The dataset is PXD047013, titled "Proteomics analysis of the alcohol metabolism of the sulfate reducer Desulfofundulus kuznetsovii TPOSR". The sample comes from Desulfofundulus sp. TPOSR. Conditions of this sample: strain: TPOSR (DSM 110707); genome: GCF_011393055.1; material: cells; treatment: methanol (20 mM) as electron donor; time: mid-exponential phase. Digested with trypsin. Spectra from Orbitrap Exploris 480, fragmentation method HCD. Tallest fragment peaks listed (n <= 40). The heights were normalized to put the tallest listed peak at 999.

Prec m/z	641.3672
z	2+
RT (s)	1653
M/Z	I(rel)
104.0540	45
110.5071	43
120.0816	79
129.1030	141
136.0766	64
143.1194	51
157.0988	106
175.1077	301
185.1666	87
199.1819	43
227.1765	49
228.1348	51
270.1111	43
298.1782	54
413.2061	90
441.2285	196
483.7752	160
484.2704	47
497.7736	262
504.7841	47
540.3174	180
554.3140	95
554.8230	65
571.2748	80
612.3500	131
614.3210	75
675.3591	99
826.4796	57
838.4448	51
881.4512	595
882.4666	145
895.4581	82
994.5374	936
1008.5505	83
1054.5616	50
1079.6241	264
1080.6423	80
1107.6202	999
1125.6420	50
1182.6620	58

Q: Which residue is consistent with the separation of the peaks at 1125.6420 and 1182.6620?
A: The gap amounts to 57.0200; the matching residue is glycine (G) at residue mass 57.0215.

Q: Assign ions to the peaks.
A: 1107.6202 = b11; 994.5374 = b10; 881.4512 = b9; 175.1077 = y2; 1079.6241 = a11; 497.7736 = b10^2+; 441.2285 = b9^2+; 129.1030 = a2; 612.3500 = b6; 157.0988 = b2; 554.3140 = b11^2+; 1182.6620 = y12; 826.4796 = y8; 228.1348 = b3; 1125.6420 = y11; 227.1765 = internal IL; 270.1111 = internal PGD; 199.1819 = internal IL-28

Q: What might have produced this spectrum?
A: VGAEVRPGDILVG, probability 99%